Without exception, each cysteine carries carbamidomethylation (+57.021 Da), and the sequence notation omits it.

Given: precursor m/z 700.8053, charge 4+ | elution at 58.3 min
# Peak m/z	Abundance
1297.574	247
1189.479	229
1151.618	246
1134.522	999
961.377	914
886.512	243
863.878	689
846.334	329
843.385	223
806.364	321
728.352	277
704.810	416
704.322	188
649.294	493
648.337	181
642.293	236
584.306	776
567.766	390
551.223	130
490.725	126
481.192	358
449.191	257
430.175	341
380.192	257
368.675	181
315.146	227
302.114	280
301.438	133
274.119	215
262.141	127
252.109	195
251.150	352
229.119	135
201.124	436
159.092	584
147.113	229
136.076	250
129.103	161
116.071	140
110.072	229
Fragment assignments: y1 (147.113), y2 (262.141), y5 (584.306), y7 (728.352), y8 (843.385), y9++ (490.725), y11 (1134.522), y11++ (567.766), y12 (1297.574), y12++ (649.294), y14++ (806.364), y15++ (863.878), b2 (251.150), b3 (380.192), b5 (642.293), b7 (846.334), b8 (961.377), b8++ (481.192), b10 (1189.479), y1-H2O (129.103), y13-H2O++ (704.322), y13-NH3++ (704.810), DI-CO internal (201.124), DI internal (229.119), DW-CO internal (274.119), DW internal (302.114), WQ internal (315.146), DWQ internal (430.175), PGHN(+0.98)GS internal (551.223), H immonium (110.072), Y immonium (136.076), W immonium (159.092)
Candidates: {"LHEFDGM(+15.99)DIDWQYPGHN(+0.98)GSPPQDK": 0.98}
Precursor error: +1.8 ppm
Protein: chitinase (chia.1, Q7ZVF1)
Position in protein: 130-153
Precursor neutral mass: 2799.192 Da

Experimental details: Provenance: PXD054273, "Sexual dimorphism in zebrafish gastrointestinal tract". The biological source of the sample is Danio rerio. Sample details: material: gastrointestinal tract. Peptides were produced with trypsin as the protease. Instrument and fragmentation method: Q Exactive HF, HCD.